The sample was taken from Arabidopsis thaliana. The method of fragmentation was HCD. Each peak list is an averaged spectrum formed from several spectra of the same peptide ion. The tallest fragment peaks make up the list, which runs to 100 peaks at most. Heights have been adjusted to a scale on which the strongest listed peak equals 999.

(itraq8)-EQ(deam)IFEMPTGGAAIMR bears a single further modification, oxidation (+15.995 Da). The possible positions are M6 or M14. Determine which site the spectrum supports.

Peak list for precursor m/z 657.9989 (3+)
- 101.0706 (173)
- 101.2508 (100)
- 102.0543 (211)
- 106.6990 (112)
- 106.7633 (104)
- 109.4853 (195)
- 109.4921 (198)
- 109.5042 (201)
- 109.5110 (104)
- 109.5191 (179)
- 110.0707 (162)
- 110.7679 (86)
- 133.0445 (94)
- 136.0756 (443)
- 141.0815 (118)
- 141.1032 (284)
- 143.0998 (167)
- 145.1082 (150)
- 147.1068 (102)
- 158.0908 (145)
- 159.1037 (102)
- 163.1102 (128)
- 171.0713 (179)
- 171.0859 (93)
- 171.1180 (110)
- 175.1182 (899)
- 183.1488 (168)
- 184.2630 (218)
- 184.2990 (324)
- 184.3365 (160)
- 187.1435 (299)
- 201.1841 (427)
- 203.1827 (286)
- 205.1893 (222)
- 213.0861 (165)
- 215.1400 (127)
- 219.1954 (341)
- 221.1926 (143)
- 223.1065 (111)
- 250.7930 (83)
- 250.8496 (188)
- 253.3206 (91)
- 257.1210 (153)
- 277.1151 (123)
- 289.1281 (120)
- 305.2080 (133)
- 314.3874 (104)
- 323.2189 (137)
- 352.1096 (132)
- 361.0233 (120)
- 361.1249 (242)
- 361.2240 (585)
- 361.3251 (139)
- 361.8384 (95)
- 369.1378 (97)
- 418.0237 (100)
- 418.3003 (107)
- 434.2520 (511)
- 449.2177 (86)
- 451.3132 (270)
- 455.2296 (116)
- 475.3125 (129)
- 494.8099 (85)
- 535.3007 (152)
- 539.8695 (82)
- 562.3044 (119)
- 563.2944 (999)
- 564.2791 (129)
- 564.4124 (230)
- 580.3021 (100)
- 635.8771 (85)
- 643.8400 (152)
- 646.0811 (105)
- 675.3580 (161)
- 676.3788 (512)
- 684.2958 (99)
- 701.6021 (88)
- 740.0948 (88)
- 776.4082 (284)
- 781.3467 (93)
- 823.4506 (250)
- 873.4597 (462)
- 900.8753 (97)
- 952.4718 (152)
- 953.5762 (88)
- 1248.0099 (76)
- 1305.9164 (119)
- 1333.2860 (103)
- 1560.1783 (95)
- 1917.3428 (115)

The site turns out to be M6: (itraq8)-EQ(deam)IFEM(ox)PTGGAAIMR. Supporting ion data: y7 at 675.3580, y8 at 776.4082 and y9 at 873.4597. Fit: M6, not M14.

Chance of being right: 99%
Peak annotations:
102.0543 → immonium E
158.0908 → y1-NH3
175.1182 → y1
257.1210 → internal GGAA
289.1281 → y2-NH3
305.2080 → whole tag
434.2520 → b1
455.2296 → internal PTGGAA
535.3007 → a2
563.2944 → b2
675.3580 → y7
676.3788 → b3
776.4082 → y8
823.4506 → b4
873.4597 → y9
952.4718 → b5